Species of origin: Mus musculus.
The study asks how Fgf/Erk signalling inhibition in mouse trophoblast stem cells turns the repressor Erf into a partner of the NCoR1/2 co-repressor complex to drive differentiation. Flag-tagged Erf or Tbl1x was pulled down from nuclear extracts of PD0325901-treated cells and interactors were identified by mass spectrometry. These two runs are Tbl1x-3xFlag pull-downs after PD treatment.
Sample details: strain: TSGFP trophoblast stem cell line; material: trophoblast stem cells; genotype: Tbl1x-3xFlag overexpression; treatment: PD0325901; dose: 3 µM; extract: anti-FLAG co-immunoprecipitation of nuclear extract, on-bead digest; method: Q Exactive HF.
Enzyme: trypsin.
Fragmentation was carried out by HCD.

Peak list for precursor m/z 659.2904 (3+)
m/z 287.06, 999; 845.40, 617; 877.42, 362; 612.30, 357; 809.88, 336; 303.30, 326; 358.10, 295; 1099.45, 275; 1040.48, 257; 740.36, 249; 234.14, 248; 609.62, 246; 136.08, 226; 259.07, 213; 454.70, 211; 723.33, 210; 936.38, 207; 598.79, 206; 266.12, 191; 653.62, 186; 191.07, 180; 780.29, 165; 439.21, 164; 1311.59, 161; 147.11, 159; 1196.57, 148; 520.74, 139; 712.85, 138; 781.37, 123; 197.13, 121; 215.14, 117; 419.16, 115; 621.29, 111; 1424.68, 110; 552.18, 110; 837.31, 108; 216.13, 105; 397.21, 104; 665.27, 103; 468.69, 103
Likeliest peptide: C[+45.9877]HAGHLN[+0.9840]GVYHQGGTYSK
Posterior probability: 0.99
Competing matches: none close
Modifications: methylthio (MMTS) blocking on C1 and deamidation on N7; Elemental formula: C84H122N26O26S2; Monoisotopic mass: 1974.8465 Da; Precursor error: +1.5 ppm; Intensity explained: 88%; Observed mass: 1974.849 Da; Order taken from the database: G13-T15
Assignments: {"Imm-Y": 136.08, "y1": 147.11, "y2-H2O": 216.13, "y2": 234.14, "a2": 259.07, "int(HQ)": 266.12, "b2": 287.06, "b3": 358.10, "y3": 397.21, "b8^2+": 419.16, "y8^2+": 439.21, "b9^2+": 468.69, "y9^2+": 520.74, "b5": 552.18, "y11^2+": 598.79, "y17^3+": 609.62, "y6": 612.30, "p-NH3^3+": 653.62, "b6": 665.27, "y13^2+": 712.85, "y7-NH3": 723.33, "y7": 740.36, "b7": 780.29, "y14^2+": 781.37, "y15^2+": 809.88, "b8": 837.31, "y16^2+": 845.40, "y8": 877.42, "b9": 936.38, "y9": 1040.48, "b10": 1099.45, "y11": 1196.57, "y12": 1311.59, "y13": 1424.68}